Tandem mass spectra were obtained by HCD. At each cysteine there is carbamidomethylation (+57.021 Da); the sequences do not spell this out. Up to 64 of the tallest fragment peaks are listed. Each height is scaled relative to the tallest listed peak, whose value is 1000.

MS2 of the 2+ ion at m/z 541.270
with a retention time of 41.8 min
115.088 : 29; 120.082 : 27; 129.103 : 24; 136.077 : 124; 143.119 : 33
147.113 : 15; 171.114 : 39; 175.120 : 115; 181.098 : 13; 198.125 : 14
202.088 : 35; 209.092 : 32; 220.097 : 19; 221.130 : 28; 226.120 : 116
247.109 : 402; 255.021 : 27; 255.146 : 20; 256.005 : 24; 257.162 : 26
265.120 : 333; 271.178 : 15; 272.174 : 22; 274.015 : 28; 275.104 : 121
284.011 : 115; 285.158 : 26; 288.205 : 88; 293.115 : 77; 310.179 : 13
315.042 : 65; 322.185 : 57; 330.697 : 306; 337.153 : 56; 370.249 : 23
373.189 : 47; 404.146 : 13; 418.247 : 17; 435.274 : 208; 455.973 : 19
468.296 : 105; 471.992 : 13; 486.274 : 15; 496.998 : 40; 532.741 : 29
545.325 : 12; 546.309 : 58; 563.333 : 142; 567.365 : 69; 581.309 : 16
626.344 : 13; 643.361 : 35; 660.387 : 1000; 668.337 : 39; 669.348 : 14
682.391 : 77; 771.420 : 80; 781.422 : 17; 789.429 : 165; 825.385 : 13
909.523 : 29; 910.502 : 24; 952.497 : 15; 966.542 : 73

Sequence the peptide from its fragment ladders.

The precursor is at m/z 541.270, its charge is 2+, and its neutral mass is 1080.525 Da.

Here is the y series, read from the C-terminus and starting from water plus a proton (19.018):
y1 175.120: +156.102 = R
y2 288.205: +113.085 = L/I
y3 435.274: +147.069 = F
y4 563.333: +128.059 = Q
y5 660.387: +97.054 = P
y6 789.429: +129.042 = E
y7 952.497: +163.068 = Y
MH+ - last y ion: 129.04 = E

The peptide matched here is EYEPQFLR; its mass is calculated as 1080.524 Da. The steps do not tell L from I, so the letters chosen there are not shown by the ladders.

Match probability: 0.90
Fragment annotation: 660.387: y5, 265.120: a2, 330.697: y5^2, 435.274: y3, 789.429: y6, 563.333: y4, 136.077: Y immonium, 275.104: b2-18, 226.120: internal PQ, 175.120: y1, 288.205: y2, 771.420: y6-18, 293.115: b2, 546.309: y4-17, 322.185: y5-17^2, 373.189: internal PQF, 643.361: y5-17, 120.082: F immonium, 418.247: y3-17, 486.274: internal PQFL, 952.497: y7, 271.178: y2-17, 198.125: internal PQ-28, 404.146: b3-18, 545.325: y4-18